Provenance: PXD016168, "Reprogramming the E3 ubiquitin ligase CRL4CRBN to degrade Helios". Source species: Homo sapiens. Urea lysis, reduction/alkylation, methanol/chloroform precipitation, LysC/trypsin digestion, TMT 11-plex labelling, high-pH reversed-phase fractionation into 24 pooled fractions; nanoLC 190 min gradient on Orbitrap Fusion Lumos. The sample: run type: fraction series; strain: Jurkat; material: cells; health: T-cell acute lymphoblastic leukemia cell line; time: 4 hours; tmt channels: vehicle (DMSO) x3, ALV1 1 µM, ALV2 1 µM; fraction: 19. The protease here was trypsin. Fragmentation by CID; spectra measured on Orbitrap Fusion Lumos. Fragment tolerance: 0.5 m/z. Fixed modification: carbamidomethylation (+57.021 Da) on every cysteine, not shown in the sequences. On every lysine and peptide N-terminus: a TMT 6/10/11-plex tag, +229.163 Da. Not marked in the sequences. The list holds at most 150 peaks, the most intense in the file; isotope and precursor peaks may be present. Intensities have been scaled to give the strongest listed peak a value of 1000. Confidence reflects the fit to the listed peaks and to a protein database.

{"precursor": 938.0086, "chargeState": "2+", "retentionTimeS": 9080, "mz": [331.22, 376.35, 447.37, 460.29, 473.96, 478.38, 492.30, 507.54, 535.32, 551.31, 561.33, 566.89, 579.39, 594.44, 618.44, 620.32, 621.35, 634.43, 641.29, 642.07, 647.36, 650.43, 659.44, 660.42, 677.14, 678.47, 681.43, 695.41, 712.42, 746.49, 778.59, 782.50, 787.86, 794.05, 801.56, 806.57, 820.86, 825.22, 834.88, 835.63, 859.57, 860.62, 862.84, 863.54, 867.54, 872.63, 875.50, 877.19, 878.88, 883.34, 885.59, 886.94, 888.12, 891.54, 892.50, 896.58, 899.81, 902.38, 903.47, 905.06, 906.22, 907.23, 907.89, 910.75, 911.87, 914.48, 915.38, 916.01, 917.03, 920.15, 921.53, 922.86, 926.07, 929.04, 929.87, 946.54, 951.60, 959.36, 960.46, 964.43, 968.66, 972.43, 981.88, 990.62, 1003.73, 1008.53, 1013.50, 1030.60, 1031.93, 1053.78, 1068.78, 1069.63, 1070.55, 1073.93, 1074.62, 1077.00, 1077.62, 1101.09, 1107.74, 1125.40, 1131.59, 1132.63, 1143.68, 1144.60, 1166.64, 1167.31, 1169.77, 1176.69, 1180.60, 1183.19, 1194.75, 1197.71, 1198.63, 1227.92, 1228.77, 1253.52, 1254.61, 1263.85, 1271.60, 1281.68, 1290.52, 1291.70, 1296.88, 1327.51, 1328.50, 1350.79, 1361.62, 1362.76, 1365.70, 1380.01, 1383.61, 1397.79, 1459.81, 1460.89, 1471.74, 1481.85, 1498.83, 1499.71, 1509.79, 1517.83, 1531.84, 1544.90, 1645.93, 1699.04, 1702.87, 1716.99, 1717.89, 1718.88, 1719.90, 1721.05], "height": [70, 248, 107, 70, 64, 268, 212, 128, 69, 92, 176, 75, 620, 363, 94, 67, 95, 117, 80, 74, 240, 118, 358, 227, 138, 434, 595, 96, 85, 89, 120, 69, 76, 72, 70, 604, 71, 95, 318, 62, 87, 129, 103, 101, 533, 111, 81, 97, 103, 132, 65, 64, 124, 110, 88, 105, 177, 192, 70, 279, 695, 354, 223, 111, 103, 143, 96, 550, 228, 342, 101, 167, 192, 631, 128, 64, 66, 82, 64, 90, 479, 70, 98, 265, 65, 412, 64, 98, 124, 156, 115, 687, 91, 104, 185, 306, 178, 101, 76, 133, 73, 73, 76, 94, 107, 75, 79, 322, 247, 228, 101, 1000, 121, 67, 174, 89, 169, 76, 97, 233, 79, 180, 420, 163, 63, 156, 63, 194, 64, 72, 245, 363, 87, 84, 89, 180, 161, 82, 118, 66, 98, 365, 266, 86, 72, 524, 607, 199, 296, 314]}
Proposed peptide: TFTVQTTWSSMK, probability 99%
Mods: only the fixed ones
Theoretical neutral mass: 1874.0014 Da
Error: +0.7 ppm
Matched intensity: 38%
Cleavages seen: 10 of 11
Protein: Kinesin-like protein KIF14 (KIF14, Q15058)
Location: 1078-1089
Observed mass: 1874.003 Da
Stretches of unproven order: S10-M11
Peak annotations:
m/z 331.22: b1
m/z 376.35: y1
m/z 460.29: b2-H2O
m/z 478.38: b2
m/z 535.32: y7^2
m/z 551.31: a3
m/z 561.33: b3-H2O
m/z 579.39: b3
m/z 594.44: y3
m/z 650.43: a4
m/z 678.47: b4
m/z 681.43: y4
m/z 778.59: a5
m/z 806.57: b5
m/z 867.54: y5
m/z 929.04: precursor-H2O^2
m/z 951.60: y6-NH3
m/z 968.66: y6
m/z 990.62: b7-H2O
m/z 1008.53: b7
m/z 1069.63: y7
m/z 1070.55: y7 13C
m/z 1176.69: b8-H2O
m/z 1194.75: b8
m/z 1197.71: y8
m/z 1198.63: y8 13C
m/z 1263.85: b9-H2O
m/z 1281.68: b9
m/z 1296.88: y9
m/z 1350.79: b10-H2O
m/z 1397.79: y10
m/z 1481.85: b11-H2O
m/z 1544.90: y11